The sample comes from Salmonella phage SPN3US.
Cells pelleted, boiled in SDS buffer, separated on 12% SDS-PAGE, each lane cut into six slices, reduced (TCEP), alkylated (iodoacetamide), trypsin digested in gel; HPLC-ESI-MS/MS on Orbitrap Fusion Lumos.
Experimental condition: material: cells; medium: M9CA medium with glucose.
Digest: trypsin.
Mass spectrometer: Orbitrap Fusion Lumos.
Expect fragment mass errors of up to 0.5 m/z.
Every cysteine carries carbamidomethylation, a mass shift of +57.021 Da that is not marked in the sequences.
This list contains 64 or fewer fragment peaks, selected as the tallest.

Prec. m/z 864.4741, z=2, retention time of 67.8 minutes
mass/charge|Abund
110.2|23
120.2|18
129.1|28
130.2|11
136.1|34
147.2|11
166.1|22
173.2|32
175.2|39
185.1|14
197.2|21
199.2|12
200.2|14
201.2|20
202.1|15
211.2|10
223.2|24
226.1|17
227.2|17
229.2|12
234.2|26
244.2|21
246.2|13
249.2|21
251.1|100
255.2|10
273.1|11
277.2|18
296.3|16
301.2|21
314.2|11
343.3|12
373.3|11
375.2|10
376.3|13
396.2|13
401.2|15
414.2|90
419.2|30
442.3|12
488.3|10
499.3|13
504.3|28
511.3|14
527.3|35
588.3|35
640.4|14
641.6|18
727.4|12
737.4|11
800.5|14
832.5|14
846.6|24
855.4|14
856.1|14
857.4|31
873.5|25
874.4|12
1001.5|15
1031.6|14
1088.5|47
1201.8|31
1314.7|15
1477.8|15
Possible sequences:
- LHYLLSQGLDTQAIR - very strong, 98%
Modified residues: none | Elemental formula: C77H126N22O23 | Precursor error: -1.7 ppm | Share of listed intensity explained: 44% | Backbone bonds with an ion: 8 of 14 | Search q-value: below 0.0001
Peaks accounted for:
251.1	b2
414.2	b3
1088.5	y10
175.2	y1
527.3	b4
588.3	y5
136.1	imm Y
1201.8	y11
873.5	y8
223.2	a2
110.2	imm H
1001.5	y9
1314.7	y12
1477.8	y13
640.4	b5
396.2	b3-18
499.3	a4
727.4	b6
874.4	y8 iso1